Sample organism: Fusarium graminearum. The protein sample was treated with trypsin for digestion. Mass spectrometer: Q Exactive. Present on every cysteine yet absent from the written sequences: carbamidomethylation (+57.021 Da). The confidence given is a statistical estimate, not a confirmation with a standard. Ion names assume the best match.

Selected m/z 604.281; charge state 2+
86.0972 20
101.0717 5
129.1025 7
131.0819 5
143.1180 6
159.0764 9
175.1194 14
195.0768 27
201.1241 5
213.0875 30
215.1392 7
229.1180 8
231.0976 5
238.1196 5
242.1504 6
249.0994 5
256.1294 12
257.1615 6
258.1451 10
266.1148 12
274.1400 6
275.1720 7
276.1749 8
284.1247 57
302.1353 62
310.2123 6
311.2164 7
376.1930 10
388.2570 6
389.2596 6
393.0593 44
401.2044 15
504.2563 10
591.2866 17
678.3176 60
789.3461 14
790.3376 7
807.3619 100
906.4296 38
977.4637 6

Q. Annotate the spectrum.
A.
175.1194 y1
376.1930 y3
504.2563 y4
591.2866 y5
678.3176 y6
807.3619 y7
906.4296 y8
977.4637 y9
231.0976 b2
302.1353 b3
401.2044 b4
789.3461 y7-H2O
790.3376 y7-NH3
213.0875 b2-H2O
284.1247 b3-H2O
274.1400 a3
131.0819 internal SA-CO
159.0764 internal SA
201.1241 internal VE-CO
229.1180 internal VE
258.1451 internal SAV
101.0717 imm(Q)

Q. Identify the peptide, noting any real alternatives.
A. [Acetyl]-TSAVESSQSNR [0.99]

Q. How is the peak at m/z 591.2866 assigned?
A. Identity of m/z 591.2866: y5 - the last 5 residues (SQSNR), charge 1+.

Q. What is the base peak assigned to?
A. m/z 807.3619 corresponds to y7, i.e. the last 7 residues (ESSQSNR), charge 1+.

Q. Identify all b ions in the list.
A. b2, b3 and b4.

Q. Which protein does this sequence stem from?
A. Thioredoxin-like fold domain-containing protein (FUG_LOCUS35196, A0A4V6J713, Gibberella zeae), residues 2 to 12.